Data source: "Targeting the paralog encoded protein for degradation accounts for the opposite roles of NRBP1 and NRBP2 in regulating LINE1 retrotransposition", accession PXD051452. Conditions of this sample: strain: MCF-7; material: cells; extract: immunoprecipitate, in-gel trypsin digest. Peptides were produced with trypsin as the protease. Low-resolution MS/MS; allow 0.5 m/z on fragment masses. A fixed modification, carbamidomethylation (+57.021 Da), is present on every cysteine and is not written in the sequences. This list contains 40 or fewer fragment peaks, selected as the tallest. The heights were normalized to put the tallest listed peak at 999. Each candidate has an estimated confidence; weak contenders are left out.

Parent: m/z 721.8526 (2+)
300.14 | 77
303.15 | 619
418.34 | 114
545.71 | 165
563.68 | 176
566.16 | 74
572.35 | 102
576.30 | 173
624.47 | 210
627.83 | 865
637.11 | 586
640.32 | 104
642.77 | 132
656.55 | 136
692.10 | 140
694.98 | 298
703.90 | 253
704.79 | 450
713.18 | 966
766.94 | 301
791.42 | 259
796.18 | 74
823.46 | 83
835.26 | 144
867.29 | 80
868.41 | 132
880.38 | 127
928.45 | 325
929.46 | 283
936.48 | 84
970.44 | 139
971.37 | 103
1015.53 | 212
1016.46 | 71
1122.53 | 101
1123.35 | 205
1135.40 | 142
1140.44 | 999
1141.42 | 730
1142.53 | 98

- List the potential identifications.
  GIEQSHNTSADKR (prob. 0.99)

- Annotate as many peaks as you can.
  b3 300.14, y2 303.15, y3 418.34, y10^2 572.35, y5 576.30, y11-H2O^2 627.83, y11^2 637.11, parent-H2O^2 713.18, y7 791.42, b8 867.29, y8 928.45, b9-H2O 936.48, y9 1015.53, y9 M+1 1016.46, b11-H2O 1122.53, b11 1140.44, b11 M+1 1141.42

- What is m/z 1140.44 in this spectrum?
  m/z 1140.44 is b11: the first 11 residues (GIEQSHNTSAD), charge 1+.

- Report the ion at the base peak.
  m/z 1140.44 is b11: the first 11 residues (GIEQSHNTSAD), charge 1+.

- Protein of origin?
  Isoform 5 of Synaptotagmin-like protein 2 (SYTL2, Q9HCH5-7), residues 285 to 297.

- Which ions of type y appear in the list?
  y2, y3, y5, y7, y8, y9, y10 and y11.